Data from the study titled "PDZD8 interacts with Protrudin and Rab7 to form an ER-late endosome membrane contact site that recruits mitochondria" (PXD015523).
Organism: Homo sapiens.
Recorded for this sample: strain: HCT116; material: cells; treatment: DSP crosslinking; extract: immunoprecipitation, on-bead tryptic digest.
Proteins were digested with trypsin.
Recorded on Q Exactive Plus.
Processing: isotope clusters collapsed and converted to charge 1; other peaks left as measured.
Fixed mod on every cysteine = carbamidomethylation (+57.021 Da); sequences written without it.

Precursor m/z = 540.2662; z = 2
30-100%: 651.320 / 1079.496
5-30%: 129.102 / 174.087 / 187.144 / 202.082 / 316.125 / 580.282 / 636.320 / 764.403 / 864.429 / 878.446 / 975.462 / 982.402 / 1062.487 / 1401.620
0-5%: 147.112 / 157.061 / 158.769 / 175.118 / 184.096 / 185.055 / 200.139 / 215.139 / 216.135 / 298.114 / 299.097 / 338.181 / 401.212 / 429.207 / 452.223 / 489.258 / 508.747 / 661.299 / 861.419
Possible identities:
1. NSNIAQNYR [0.98]
Mods: none; Formula: C44H70N16O16; Precursor mass error: +2.1 ppm; Share of listed intensity explained: 41%; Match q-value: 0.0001; Protein's organism: Homo sapiens
Annotation: y(1) (175.118); y(2) (338.181); y(3) (452.223); y(4) (580.282); y(5) (651.320); y(6) (764.403); y(7) (878.446); b(2) (202.082); b(3) (316.125); b(4) (429.207); y(7)-17 (861.419); b(2)-17 (185.055); b(3)-18 (298.114); b(3)-17 (299.097); a(2) (174.087); a(4) (401.212)